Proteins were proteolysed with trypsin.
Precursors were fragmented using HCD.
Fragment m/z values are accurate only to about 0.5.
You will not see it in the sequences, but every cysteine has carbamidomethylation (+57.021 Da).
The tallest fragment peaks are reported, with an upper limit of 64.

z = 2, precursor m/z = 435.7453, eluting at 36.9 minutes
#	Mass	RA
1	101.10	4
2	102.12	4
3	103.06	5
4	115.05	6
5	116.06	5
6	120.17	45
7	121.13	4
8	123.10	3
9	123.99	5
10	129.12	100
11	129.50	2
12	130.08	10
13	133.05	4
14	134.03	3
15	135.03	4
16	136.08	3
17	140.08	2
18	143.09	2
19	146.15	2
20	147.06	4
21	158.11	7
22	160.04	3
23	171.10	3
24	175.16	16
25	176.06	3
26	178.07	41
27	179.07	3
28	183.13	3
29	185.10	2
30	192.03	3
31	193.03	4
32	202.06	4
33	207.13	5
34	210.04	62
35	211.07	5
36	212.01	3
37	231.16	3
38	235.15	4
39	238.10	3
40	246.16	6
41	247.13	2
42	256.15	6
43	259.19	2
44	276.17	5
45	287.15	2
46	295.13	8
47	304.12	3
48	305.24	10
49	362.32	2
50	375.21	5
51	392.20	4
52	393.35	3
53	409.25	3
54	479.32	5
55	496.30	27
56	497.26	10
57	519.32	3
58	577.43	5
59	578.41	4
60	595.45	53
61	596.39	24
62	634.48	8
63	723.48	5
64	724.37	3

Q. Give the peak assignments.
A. 175.16 y1, 246.16 y2, 595.45 y5, 276.17 b2, 158.11 y1-NH3, 375.21 y3-H2O, 259.19 b2-NH3, 101.10 a1, 120.17 Imm-F, 596.39 y5 13C

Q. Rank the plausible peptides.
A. KFTTFAR
ID confidence: highly likely